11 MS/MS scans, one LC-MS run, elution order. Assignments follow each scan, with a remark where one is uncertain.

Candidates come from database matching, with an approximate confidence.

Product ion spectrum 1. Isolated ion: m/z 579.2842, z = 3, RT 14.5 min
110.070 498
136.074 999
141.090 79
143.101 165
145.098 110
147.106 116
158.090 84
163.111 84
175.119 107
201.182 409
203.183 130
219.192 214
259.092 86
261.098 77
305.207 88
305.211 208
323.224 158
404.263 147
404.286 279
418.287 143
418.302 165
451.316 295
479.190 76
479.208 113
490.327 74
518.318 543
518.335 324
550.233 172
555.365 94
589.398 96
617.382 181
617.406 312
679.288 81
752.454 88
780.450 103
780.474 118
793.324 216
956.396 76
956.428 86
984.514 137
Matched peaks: 175.119 y1 +R, 479.208 y4 +SC(cam)G, 550.233 y5 +A, 679.288 y6 +E, 793.324 y7 +N, 956.396 y8 +Y, 404.286 b1 +(itraq8)-V, 518.318 b2 +N, 617.382 b3 +V, 780.450 b4 +Y, 158.090 y1-NH3, 490.327 a2, 589.398 a3, 136.074 imm Y, 305.211 whole tag
Ranking:
  (itraq8)-VNVYYNEASC(cam)GR, 0.99

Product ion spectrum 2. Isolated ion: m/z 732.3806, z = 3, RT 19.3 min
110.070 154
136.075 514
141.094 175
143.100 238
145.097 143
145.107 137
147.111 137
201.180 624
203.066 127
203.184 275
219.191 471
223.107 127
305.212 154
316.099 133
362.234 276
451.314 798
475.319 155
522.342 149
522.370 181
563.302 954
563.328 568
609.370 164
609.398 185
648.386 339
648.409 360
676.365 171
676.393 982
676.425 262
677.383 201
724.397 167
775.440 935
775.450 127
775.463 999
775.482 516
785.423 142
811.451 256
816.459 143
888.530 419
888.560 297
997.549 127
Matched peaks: 451.314 y1 +K(itraq8), 609.398 y3 +SA, 811.451 y5 +SD, 362.234 b1 +(itraq8)-G, 563.302 b3 +SN, 676.393 b4 +I, 775.463 b5 +V, 888.560 b6 +I, 136.075 imm Y, 305.212 whole tag
Ranking:
  (itraq8)-GSNIVIMDSYSDSAK(itraq8), 0.99

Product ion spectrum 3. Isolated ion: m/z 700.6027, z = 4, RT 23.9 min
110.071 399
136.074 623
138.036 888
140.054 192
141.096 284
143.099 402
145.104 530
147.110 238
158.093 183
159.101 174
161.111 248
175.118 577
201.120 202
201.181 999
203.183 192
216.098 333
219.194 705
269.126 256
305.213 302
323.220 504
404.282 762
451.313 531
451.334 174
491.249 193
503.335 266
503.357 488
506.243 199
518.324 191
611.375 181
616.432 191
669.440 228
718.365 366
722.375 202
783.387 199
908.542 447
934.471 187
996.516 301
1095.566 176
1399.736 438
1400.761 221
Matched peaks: 175.118 y1 +R, 934.471 y7, 158.093 y1-NH3, 110.071 imm H, 305.213 whole tag
Ranking:
  (itraq8)-NLDWATTTTHSFWVMQWTNR, 0.45
  (itraq8)-VVLNHSYPC(cam)C(cam)PDRADM(ox)LK(itraq8), 0.05
The fragments do not clearly separate these candidates.

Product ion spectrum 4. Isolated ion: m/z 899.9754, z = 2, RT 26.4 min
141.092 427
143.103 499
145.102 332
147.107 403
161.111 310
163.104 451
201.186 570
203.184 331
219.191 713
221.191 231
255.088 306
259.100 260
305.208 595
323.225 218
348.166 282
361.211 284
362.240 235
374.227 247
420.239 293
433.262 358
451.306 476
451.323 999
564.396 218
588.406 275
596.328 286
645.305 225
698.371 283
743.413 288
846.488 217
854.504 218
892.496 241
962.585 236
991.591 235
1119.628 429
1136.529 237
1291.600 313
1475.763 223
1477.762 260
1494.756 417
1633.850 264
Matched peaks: 451.323 y1 +K(itraq8), 564.396 y2 +I, 596.328 b2 +(itraq8)-QY, 743.413 b3 +F, 1136.529 b6 +YDD
Ranking:
  (itraq8)-QYFYDDVIK(itraq8), 0.65

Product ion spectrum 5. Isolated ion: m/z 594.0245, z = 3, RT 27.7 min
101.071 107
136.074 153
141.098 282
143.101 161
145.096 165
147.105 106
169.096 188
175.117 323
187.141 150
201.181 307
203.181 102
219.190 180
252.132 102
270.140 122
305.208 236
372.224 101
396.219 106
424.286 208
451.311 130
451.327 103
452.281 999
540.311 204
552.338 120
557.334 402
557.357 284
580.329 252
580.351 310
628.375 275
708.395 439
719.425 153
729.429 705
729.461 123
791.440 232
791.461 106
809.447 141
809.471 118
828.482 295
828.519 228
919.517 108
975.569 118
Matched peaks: no assignments
Ranking: no confident match

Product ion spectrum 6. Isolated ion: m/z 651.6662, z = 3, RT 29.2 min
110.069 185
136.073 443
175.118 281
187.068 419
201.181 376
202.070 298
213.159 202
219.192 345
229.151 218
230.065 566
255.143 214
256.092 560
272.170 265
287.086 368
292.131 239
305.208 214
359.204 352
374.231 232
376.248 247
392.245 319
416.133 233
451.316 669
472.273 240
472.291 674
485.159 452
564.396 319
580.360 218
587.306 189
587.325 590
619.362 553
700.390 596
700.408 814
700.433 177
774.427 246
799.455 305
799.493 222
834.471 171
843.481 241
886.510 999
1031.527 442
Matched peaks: no assignments
Ranking: no peptide assigned

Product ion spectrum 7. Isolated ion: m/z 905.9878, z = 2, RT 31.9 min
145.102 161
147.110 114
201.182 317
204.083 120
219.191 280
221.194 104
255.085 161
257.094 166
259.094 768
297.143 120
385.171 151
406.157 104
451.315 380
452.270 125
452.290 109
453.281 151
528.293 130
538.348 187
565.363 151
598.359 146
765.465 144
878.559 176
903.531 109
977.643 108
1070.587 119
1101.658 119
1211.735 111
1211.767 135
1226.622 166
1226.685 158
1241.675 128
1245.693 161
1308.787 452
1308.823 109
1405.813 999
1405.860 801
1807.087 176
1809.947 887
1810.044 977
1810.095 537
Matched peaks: no assignments
Ranking: not identified

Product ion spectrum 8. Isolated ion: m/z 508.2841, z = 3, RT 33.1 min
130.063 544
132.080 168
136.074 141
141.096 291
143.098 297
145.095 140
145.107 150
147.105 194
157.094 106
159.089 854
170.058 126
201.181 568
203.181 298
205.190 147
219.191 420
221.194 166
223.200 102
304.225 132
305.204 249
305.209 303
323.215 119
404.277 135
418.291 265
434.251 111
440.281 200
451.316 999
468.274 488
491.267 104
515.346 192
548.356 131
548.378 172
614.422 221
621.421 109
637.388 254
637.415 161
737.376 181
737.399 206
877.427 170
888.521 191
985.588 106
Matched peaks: no assignments
Ranking: unidentified

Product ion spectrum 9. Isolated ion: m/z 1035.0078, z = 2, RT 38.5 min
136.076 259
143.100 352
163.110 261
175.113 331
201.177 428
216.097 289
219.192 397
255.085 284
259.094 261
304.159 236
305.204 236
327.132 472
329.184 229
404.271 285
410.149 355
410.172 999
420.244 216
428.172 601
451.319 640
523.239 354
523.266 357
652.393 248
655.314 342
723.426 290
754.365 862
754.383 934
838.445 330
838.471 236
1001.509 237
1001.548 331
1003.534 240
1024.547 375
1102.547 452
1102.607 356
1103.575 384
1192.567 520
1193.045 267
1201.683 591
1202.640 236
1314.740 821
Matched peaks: no assignments
Ranking: unidentified

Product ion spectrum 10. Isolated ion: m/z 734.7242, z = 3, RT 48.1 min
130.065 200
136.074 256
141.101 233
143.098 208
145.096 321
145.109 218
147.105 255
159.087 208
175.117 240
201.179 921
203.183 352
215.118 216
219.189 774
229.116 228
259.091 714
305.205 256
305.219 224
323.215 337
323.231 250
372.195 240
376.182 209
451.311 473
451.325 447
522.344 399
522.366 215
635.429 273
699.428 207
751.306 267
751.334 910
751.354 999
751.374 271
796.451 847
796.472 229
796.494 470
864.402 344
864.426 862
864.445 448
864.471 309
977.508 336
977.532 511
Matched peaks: 451.325 y1 +K(itraq8), 522.366 y2 +A, 635.429 y3 +L, 751.334 b4, 864.426 b5 +I, 977.508 b6 +I
Ranking:
  (itraq8)-SDEDIIAATMSELAK(itraq8), 0.90

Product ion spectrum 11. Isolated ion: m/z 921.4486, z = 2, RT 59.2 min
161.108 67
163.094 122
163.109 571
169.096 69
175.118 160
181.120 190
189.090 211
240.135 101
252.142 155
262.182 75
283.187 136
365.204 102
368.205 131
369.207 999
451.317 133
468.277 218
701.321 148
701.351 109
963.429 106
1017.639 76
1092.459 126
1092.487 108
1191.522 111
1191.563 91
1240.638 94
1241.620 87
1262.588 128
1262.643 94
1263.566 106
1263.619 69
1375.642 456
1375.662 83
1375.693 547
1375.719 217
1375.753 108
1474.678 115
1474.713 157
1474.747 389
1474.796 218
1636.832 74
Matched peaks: no assignments
Ranking: unknown

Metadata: organism=Arachis hypogaea. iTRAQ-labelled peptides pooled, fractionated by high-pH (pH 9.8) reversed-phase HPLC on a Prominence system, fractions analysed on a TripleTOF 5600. Sample details: run type: fraction series; material: shell; extract: high-pH reversed-phase peptide fraction; itraq channels: mixed treatment conditions. The digestion used trypsin. Which instrument? TripleTOF 5600.